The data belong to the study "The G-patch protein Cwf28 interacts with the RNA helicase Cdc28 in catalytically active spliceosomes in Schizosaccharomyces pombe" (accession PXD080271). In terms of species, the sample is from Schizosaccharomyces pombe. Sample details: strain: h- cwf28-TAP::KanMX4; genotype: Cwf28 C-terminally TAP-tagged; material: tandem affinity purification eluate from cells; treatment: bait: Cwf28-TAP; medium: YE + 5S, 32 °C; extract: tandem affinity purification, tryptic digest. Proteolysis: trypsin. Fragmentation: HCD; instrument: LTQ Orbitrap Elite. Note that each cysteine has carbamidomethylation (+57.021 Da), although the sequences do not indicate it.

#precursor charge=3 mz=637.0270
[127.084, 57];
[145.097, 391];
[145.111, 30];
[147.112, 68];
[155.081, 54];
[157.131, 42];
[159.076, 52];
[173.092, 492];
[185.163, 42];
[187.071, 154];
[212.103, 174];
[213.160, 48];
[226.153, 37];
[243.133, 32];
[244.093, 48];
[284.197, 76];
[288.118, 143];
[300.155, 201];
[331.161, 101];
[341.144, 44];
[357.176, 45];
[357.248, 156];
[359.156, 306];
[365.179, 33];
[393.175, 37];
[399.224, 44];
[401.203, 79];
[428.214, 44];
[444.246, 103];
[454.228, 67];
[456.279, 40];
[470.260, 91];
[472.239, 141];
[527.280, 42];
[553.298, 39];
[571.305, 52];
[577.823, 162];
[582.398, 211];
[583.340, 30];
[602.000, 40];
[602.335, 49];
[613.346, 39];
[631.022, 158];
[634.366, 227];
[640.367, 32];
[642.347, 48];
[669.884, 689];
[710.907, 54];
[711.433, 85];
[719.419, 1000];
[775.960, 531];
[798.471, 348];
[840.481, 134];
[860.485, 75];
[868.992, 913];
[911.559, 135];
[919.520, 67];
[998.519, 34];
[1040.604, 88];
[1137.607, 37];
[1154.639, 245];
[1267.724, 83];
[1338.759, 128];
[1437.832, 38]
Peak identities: y1 +K = 147.112, y3 +PL = 357.248, y5 +PK = 582.398, y6 +E = 711.433, y7 +S = 798.471, y8 +I = 911.559, y8(2+) = 456.279, y9 +E = 1040.604, y10 +N = 1154.639, y10(2+) = 577.823, y11 +I = 1267.724, y11(2+) = 634.366, y12 +A = 1338.759, y12(2+) = 669.884, y13 +V = 1437.832, y13(2+) = 719.419, y14(2+) +I = 775.960, y15(2+) +E = 840.481, y16(2+) +G = 868.992, y17(2+) +T = 919.520, y17(3+) = 613.346, b2 +AT = 173.092, b4 +GE = 359.156, b5 +I = 472.239, b6 +V = 571.305, b7 +A = 642.347, b10 +INE = 998.519, y10-NH3 = 1137.607, y13-NH3(2+) = 710.907, y16-NH3(2+) = 860.485, b2-H2O = 155.081, b3-H2O = 212.103, b4-H2O = 341.144, b5-H2O = 454.228, b6-H2O = 553.298, a2 = 145.097, a4 = 331.161, a5 = 444.246, p-H2O(3+) = 631.022, internal-TG = 159.076, internal-IV-CO = 185.163, internal-GE = 187.071, internal-IV = 213.160, internal-PK = 226.153, internal-EI = 243.133, internal-NE = 244.093, internal-IVA = 284.197, internal-TGE = 288.118, internal-GEI = 300.155, internal-INE = 357.176, internal-GEIV = 399.224, internal-TGEI = 401.203, internal-AINE = 428.214, internal-INEI = 470.260
Best hit: ATGEIVAINEISEPKPLK (secure, 99%)
Modified residues: none
Molecular formula: C85H145N21O28
Theoretical neutral mass: 1908.0568 Da
Share of listed intensity explained: 96%
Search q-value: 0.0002
From protein: Large ribosomal subunit protein eL20A (rpl2001, P0CT68)
Position in protein: 53-70
Taxon: Schizosaccharomyces pombe